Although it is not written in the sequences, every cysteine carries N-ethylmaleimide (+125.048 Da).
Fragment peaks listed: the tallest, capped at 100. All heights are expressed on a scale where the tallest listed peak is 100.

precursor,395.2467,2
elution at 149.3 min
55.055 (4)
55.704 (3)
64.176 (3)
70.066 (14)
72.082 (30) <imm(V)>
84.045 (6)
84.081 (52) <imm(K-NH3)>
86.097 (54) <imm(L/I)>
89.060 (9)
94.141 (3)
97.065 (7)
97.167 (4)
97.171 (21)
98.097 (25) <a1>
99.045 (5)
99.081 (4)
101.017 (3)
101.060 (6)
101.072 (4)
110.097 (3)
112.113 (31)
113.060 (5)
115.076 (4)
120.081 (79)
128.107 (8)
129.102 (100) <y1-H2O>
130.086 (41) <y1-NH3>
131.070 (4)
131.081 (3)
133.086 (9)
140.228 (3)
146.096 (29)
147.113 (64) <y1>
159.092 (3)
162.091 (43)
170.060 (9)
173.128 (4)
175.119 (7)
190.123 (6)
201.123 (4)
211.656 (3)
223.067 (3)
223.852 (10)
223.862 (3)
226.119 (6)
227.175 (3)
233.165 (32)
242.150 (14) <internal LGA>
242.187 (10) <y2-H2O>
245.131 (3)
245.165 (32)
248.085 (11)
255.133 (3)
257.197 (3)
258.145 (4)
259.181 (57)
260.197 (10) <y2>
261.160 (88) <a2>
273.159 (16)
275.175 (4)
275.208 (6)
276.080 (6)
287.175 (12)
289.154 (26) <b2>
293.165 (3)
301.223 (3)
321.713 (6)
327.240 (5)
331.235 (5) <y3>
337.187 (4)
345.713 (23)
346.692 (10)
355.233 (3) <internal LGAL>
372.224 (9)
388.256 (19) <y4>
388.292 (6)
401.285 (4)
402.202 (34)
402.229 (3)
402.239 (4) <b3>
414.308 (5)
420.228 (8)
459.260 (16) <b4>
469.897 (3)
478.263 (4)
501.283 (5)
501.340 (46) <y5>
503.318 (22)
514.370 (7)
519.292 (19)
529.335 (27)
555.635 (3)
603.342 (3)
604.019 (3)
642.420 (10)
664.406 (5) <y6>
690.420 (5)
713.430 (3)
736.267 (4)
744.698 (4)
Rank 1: [Delta:H(2)C(2)]-VYLGALK
Confidence: probable, 85%
Bonds covered: 6 of 6; Measured neutral mass: 788.479 Da

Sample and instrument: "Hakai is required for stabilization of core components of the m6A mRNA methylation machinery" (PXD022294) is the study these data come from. Species: Drosophila melanogaster. Experimental condition: strain: S2R+; material: cells; genotype: control knockdown (lacZ dsRNA). enzyme=trypsin. The mass spectrometer used was Q Exactive Plus, with HCD as the fragmentation method.